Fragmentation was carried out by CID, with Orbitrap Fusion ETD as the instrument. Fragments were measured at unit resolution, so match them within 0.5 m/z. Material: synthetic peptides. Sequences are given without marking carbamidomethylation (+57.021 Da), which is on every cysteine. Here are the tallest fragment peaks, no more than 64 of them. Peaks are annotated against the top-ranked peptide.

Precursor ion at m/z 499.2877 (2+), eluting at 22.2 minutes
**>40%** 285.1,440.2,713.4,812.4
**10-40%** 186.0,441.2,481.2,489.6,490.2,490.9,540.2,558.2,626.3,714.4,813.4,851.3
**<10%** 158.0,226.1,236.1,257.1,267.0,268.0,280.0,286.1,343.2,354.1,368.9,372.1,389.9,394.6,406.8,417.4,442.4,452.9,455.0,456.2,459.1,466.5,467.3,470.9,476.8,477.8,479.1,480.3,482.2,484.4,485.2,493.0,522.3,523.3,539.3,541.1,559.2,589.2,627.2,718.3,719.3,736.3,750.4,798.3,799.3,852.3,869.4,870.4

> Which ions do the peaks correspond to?
y(3) +PVK: 343.2
y(4) +P: 440.2
y(5) +V: 539.3
y(6) +S: 626.3
y(7) +S: 713.4
y(8) +V: 812.4
b(2) +NA: 186.0
b(3) +V: 285.1
b(4) +S: 372.1
b(5) +S: 459.1
b(6) +V: 558.2
b(9) +PPV: 851.3
y(5)-NH3: 522.3
b(3)-H2O: 267.0
b(3)-NH3: 268.0
b(4)-H2O: 354.1
b(6)-H2O: 540.2
a(2): 158.0
a(3): 257.1
parent-H2O²⁺: 490.2
b(6) 13C: 559.2
y(7) 13C: 714.4
y(8) 13C: 813.4
b(9) 13C: 852.3

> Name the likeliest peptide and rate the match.
NAVSSVPPVK 99%

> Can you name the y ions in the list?
y3, y4, y5, y6, y7 and y8.

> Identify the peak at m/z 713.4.
The signal at m/z 713.4 corresponds to y(7), namely the last 7 residues (SSVPPVK), charge 1+.

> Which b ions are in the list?
b2, b3, b4, b5, b6 and b9.